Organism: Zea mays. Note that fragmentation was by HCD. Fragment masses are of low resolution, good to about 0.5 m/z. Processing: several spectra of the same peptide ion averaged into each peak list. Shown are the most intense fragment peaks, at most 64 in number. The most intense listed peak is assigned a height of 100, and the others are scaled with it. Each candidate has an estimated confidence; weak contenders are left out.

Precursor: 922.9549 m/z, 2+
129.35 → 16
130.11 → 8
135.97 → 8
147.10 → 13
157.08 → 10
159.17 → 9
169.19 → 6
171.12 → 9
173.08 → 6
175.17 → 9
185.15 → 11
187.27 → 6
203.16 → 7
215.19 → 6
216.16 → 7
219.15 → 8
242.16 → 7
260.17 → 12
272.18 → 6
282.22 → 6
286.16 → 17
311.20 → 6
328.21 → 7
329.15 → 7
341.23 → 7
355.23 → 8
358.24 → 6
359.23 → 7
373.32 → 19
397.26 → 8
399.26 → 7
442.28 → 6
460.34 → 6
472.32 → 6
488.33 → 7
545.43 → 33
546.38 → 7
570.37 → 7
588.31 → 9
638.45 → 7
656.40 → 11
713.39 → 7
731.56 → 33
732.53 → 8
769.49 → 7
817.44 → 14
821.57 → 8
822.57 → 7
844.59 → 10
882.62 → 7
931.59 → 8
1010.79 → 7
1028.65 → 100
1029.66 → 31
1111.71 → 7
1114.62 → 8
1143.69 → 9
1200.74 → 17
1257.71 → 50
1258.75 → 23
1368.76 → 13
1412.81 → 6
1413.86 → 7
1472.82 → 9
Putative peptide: LGDSSQGGDPSLWGDLLK (99%)
Mods: none | Formula: C80H125N21O29 | Cleavages seen: 15 of 17
Peak labels:
y1 147.10
immonium W 159.17
b2 171.12
y2 260.17
b3 286.16
b4-18 355.23
y3 or b4 373.32
b5-18 442.28
b5 460.34
y4 488.33
y5 545.43
y5 iso1 546.38
b6-18 570.37
b6 588.31
y6-18 713.39
y6 731.56
y6 iso1 732.53
b9 817.44
y7 844.59
y8 931.59
y9-18 1010.79
y9 1028.65
y9 iso1 1029.66
b12 1114.62
y10 1143.69
y11 1200.74
y12 1257.71
y12 iso1 1258.75
y13-17 1368.76
y14 1472.82